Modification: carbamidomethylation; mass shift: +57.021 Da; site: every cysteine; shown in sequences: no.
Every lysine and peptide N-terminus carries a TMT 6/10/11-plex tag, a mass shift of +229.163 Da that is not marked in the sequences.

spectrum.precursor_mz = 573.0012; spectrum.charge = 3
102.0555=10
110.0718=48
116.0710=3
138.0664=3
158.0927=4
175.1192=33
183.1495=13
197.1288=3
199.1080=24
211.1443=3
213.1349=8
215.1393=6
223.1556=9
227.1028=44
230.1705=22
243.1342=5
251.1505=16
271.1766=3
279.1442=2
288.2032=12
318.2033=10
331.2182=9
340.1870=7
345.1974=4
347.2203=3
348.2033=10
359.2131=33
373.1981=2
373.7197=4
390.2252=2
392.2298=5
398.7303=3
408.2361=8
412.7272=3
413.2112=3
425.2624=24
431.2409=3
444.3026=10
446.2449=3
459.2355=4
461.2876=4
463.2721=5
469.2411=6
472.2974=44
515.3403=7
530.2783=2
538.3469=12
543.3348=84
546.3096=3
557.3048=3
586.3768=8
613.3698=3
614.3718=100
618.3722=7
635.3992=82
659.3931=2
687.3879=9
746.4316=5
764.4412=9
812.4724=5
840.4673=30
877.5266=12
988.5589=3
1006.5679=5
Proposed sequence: EIAAPELEPLHLR [99%]
Modifications: only the fixed ones
Molecular formula: C75[13C]4H130N19[15N]O22
Mass error: +2.6 ppm
Protein: Titin (Ttn, A2ASS6)
Peak labels:
m/z 102.06: imm E
m/z 110.07: imm H
m/z 158.09: y1-NH3
m/z 175.12: y1
m/z 183.15: internal PL-CO
m/z 199.11: internal PE-CO
m/z 211.14: internal PL
m/z 213.13: y3 2+
m/z 215.14: internal EL-CO
m/z 223.16: internal LH-CO
m/z 227.10: internal PE
m/z 230.17: cleaved tag
m/z 243.13: internal EL
m/z 251.15: internal LH
m/z 271.18: y2-NH3
m/z 288.20: y2
m/z 318.20: y5 2+
m/z 331.22: a1
m/z 340.19: internal PEL
m/z 348.20: internal PLH
m/z 359.21: b1
m/z 373.72: y6-H2O 2+
m/z 408.24: y3-NH3
m/z 425.26: y3
m/z 444.30: a2
m/z 461.29: internal PLHL
m/z 472.30: b2
m/z 515.34: a3
m/z 538.35: y4
m/z 543.33: b3
m/z 586.38: a4
m/z 614.37: b4
m/z 618.37: y5-NH3
m/z 635.40: y5
m/z 746.43: y6-H2O
m/z 764.44: y6
m/z 812.47: a6
m/z 840.47: b6
m/z 877.53: y7
m/z 988.56: y8-H2O
m/z 1006.57: y8

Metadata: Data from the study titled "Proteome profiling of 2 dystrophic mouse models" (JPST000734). Organism of origin: Mus musculus. Sample conditions: strain: C57BL/6 background; material: tibialis anterior muscle; health: mixed: healthy and Duchenne muscular dystrophy models; time: 80 weeks of age; multiplexed genotypes: wild type, mdx, mdx52 (3 mice each); fraction: IEF fraction 57. Protease used: trypsin. For these measurements the instrument was Q Exactive and fragmentation was done by HCD.